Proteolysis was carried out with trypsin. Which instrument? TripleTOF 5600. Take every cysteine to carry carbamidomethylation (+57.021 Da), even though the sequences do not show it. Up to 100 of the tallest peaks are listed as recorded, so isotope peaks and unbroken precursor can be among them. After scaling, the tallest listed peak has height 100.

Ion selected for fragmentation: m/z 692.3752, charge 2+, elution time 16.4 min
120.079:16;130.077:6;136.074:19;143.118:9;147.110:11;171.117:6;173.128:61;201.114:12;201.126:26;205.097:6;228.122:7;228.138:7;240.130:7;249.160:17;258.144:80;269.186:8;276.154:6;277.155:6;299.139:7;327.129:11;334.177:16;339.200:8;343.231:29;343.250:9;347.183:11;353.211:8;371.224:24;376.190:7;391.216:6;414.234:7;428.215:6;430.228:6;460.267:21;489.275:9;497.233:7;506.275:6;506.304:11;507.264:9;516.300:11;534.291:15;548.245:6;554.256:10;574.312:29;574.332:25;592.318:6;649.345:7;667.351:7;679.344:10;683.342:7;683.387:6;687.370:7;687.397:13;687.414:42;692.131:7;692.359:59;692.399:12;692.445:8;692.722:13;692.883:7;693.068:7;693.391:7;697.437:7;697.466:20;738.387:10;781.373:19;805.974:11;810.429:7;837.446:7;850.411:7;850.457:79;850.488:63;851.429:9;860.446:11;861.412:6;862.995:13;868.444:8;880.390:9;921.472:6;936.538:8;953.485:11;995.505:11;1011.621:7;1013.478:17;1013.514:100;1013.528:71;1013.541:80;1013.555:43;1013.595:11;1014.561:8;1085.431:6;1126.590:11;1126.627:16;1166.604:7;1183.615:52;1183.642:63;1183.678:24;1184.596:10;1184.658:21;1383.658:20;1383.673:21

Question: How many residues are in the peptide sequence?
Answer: The peptide is 12 residues long.

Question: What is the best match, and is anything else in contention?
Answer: SLGLYYINLAEK
Confidence: 0.99
Other possibilities: none found

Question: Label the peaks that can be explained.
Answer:
imm. Y: 136.074
y1: 147.110
a2: 173.128
b2: 201.126
b3-H2O: 240.130
b3: 258.144
y2: 276.154
a4: 343.231
y3: 347.183
b4-H2O: 353.211
b4: 371.224
y4: 460.267
GLYY internal: 497.233
y8++: 507.264
b5: 534.291
YYIN internal: 554.256
y5: 574.312
y10++: 592.318
b6-H2O: 679.344
prec-H2O++: 683.387
y6: 687.397
b7: 810.429
y7: 850.457
y8-H2O: 995.505
y8: 1013.528
y9: 1126.627
y10-NH3: 1166.604
y10: 1183.642

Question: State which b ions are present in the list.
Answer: b2, b3, b4, b5 and b7.

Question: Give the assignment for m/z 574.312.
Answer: That's y5 at m/z 574.312, in other words the last 5 residues (NLAEK), charge 1+.

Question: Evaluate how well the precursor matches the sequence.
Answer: Calculation gives m/z 692.3796, hence an error of -6.3 ppm.